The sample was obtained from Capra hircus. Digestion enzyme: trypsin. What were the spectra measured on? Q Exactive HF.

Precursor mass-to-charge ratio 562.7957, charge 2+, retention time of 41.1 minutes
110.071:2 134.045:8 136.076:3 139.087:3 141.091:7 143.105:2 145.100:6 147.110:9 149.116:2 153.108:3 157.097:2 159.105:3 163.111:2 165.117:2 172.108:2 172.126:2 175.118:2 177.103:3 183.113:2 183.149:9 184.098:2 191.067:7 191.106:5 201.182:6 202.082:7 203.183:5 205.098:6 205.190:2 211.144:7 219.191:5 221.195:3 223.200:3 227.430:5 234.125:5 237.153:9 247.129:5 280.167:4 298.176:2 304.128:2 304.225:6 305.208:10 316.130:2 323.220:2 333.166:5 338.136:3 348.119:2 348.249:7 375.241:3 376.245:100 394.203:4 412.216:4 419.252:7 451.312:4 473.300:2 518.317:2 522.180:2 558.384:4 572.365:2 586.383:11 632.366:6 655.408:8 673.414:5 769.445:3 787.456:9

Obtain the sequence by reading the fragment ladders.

The neutral mass of the precursor (m/z 562.7957, 2+) is 1123.577 Da.

Stepping through the y ions from the C-terminus, beginning from water plus a proton (19.018):
y1 134.045: +115.027 = D
y2 191.067: +57.022 = G
y3 338.136: +147.069 = F
Gap between the last y ion and the whole peptide (MH+): 786.45 = a stretch that the mass alone does not identify

b ladder from the N-terminus, baseline proton = 1.007:
b1 376.245: +375.238 = A with the terminal +304.21
b2 473.300: +97.055 = P
b3 586.383: +113.083 = L/I
b4 673.414: +87.031 = S
b5 787.456: +114.042 = N
MH+ less water exceeds the last b ion by 319.12, corresponding to a stretch that the mass alone does not identify

Calculated mass 1123.582 Da; matched peptide (itraq8)-APLSNFGD. Telling L from I takes more than these masses.

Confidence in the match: very strong, 99%
Fragment matches:
376.25	b(1)
586.38	b(3)
787.46	b(5)
183.15	PL-CO internal
134.05	y(1)
655.41	b(4)-H2O
348.25	a(1)
191.07	y(2)
202.08	SN internal
211.14	PL internal
205.10	FG internal
673.41	b(4)
558.38	a(3)
412.22	PLSN internal
338.14	y(3)
769.45	b(5)-H2O
177.10	FG-CO internal
473.30	b(2)
298.18	PLS internal
522.18	y(5)-NH3